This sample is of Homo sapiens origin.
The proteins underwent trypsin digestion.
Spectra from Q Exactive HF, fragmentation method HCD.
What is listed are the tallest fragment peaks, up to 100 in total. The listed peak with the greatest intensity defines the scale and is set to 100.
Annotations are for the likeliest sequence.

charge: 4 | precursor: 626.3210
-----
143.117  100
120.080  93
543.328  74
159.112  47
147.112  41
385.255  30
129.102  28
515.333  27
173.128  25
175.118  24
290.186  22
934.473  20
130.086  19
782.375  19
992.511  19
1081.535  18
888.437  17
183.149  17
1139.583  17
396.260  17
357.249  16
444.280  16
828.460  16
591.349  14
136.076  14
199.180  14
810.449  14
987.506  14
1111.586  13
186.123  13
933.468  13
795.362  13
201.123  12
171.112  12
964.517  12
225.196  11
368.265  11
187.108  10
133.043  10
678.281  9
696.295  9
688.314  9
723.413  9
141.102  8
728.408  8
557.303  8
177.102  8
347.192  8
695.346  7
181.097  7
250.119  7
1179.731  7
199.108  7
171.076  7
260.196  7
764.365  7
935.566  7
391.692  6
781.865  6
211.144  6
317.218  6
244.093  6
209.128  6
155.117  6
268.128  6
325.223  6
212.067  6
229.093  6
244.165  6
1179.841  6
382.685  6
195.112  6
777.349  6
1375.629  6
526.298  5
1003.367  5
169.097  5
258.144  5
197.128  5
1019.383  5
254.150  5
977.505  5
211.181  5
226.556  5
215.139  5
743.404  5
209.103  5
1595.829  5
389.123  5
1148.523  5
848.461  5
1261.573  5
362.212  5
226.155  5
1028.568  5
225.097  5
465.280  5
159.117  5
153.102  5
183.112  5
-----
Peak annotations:
Imm-F	120.080
y1-H2O	129.102
y1-NH3	130.086
Imm-C(cam)	133.043
y1	147.112
b1	155.117
b2-NH3	195.112
y2	260.196
b3	325.223
y3	357.249
b7-H2O^2	362.212
a4	368.265
NNC[+57.0215] internal	389.123
b4	396.260
y4	444.280
a5	515.333
b5-NH3	526.298
b5	543.328
y5	591.349
y11^2	688.314
b7-H2O	723.413
y6	728.408
b8-H2O	810.449
b8	828.460
y7	888.437
y8	987.506
b10	1028.568
y10	1261.573
y11	1375.629
Top candidate: [+26.0157]-KGIAFPTSISVNNC[+57.0215]VC[+57.0215]HFSPLK, fairly confident
Error: -0.4 ppm; Share of listed intensity explained: 39%; Bonds covered: 16 of 21; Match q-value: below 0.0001; Organism: Homo sapiens; Observed mass: 2501.255 Da; Order not shown by the fragments: G2-I3, P6-S8, I9-S10, N13-C14